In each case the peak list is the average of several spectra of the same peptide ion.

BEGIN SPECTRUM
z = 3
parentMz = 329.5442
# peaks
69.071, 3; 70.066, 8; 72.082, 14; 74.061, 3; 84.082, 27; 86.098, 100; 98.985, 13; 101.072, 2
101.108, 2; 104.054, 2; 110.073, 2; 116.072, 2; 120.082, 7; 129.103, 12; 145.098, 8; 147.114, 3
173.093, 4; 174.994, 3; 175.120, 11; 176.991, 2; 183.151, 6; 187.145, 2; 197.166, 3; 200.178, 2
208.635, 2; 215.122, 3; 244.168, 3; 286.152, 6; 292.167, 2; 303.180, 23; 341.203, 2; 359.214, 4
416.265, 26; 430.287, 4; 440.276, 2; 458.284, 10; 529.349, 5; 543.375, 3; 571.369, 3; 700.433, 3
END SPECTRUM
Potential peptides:
1. KVMVLIQR (99%)
Modified residues: none; Formula: C44H83N13O10S; Backbone bonds with an ion: 5 of 7; Protein: Trk system potassium uptake protein TrkA (trkA, P0AGI8); Protein positions: 325-332; Protein's organism: Escherichia coli; Order not shown by the fragments: K1-M3
Annotation:
  175.120 y1 +R
  303.180 y2 +Q
  416.265 y3 +I
  208.635 y3^2
  529.349 y4 +L
  359.214 b3 +KVM
  458.284 b4 +V
  571.369 b5 +L
  286.152 y2-NH3
  341.203 b3-H2O
  440.276 b4-H2O
  101.108 a1
  200.178 a2
  430.287 a4
  543.375 a5
  72.082 immonium V
  84.082 immonium K-NH3
  86.098 immonium L/I
  101.072 immonium Q
  104.054 immonium M

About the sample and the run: Sample from Escherichia coli. Dissociation method: HCD.